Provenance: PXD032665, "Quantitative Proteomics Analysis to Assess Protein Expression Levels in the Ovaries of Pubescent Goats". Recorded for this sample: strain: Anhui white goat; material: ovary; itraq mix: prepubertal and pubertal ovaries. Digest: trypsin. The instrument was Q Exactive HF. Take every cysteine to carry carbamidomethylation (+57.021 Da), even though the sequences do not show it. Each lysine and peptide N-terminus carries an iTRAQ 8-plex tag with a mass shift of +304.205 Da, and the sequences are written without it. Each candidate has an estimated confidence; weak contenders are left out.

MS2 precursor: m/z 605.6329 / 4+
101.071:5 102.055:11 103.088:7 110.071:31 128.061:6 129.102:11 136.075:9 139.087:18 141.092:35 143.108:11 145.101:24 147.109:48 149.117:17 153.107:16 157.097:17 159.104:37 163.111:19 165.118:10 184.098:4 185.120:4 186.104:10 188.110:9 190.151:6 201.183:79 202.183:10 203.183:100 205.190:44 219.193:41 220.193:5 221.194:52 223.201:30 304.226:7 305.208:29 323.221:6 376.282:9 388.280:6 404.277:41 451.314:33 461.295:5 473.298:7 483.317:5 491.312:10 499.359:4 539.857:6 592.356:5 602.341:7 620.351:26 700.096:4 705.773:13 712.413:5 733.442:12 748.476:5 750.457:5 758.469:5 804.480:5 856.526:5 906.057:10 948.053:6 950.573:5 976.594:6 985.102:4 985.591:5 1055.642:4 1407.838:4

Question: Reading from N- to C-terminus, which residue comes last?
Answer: Lysine [K].

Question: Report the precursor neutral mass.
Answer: 2418.502 Da, i.e. (m/z − 1.00728) × 4.

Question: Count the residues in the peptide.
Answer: Its length is 10 residues.

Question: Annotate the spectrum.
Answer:
| m/z | ion |
|---|---|
| 451.314 | y1 |
| 404.277 | b1 |
| 491.312 | b2 |
| 620.351 | b3 |
| 733.442 | b4 |
| 712.413 | b7++ |
| 985.102 | b9++ |
| 473.298 | b2-H2O |
| 602.341 | b3-H2O |
| 976.594 | b9-NH3++ |
| 376.282 | a1 |
| 592.356 | a3 |
| 102.055 | imm(E) |
| 305.208 | cleaved tag |

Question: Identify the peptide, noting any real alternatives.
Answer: {"VSELKEELKK": "99%"}

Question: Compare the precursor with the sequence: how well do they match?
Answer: A theoretical m/z of 605.6356 puts the error at -4.4 ppm.

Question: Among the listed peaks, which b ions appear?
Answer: b1, b2, b3, b4, b7 and b9.